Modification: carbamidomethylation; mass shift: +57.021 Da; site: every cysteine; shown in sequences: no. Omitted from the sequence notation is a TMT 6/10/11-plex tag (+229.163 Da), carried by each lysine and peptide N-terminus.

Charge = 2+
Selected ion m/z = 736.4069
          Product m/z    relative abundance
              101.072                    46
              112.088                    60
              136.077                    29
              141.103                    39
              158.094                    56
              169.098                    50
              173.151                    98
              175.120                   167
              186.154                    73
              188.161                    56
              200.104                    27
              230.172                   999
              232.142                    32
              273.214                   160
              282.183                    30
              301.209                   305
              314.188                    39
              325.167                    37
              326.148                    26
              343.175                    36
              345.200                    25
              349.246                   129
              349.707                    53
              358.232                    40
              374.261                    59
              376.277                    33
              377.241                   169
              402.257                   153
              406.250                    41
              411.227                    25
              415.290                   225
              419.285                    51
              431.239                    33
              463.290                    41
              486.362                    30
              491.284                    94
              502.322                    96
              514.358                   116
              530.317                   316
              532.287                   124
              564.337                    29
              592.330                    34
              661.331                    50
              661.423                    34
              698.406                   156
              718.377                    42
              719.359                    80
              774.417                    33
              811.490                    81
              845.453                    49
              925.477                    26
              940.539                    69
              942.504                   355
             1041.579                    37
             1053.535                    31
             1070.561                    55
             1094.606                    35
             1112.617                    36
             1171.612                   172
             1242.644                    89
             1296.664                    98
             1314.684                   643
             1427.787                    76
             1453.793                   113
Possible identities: {"ATQPAIETAQGR": "confident"}
Modified residues: only the fixed ones
Calculated mass: 1470.7993 Da
Precursor error: -0.1 ppm
Share of listed intensity explained: 60%
Bond coverage: 11 of 11
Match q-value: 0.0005
Species: Cupriavidus necator
Residues whose order the peaks leave open: none
Annotation: y_1 = 175.120 | y_2 = 232.142 | y_4 = 431.239 | y_5 = 532.287 | y_6 = 661.331 | y_7 = 774.417 | y_8 = 845.453 | y_9 = 942.504 | y_10 = 1070.561 | y_11 = 1171.612 | b_1 = 301.209 | b_2 = 402.257 | b_3 = 530.317 | b_5 = 698.406 | b_6 = 811.490 | b_7 = 940.539 | b_8 = 1041.579 | b_9 = 1112.617 | y_1-NH3 = 158.094 | y_3-NH3 = 343.175 | y_9-NH3 = 925.477 | y_10-NH3 = 1053.535 | b_9-H2O = 1094.606 | a_1 = 273.214 | a_2 = 374.261 | a_3 = 502.322 | internal PA-CO = 141.103 | internal PA = 169.098 | internal AQ = 200.104 | internal PAI = 282.183 | internal PAIE = 411.227 | immonium Q = 101.072 | immonium R-NH3 = 112.088 | intact tag = 230.172

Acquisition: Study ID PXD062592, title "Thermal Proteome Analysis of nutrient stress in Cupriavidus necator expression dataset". Sample organism: Cupriavidus necator H16. Proteolytic enzyme: trypsin. Which instrument? Q Exactive. Where isotope peaks gave a fragment's charge, it was converted to its singly charged m/z.